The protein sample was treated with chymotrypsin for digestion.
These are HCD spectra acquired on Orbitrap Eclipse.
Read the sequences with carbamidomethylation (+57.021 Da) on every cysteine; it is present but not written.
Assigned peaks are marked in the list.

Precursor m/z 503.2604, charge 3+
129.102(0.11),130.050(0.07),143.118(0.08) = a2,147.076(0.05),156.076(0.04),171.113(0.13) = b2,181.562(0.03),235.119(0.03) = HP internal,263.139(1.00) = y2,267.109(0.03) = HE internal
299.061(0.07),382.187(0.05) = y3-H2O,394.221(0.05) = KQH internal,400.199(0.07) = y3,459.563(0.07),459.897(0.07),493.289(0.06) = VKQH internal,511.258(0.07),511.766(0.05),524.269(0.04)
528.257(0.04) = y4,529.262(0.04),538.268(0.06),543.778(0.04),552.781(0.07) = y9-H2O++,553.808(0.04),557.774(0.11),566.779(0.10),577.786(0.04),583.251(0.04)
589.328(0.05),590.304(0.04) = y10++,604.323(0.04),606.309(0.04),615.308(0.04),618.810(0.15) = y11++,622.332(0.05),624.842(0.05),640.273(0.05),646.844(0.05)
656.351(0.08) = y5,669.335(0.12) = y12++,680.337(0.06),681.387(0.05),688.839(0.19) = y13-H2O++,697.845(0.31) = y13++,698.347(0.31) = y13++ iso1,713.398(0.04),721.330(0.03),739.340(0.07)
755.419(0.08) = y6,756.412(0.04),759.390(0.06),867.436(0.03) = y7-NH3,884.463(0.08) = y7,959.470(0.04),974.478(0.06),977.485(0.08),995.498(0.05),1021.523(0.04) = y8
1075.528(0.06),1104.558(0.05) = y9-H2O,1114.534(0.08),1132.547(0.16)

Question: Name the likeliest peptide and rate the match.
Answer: LGTGGTHEVKQHPF (prob. 99%)

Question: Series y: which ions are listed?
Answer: y2, y3, y4, y5, y6, y7, y8, y10, y11, y12 and y13.

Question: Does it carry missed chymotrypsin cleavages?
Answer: 1 left uncut: after L1.

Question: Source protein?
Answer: Microtubule-associated serine/threonine-protein kinase 3 (MAST3, O60307), residues 626 to 639.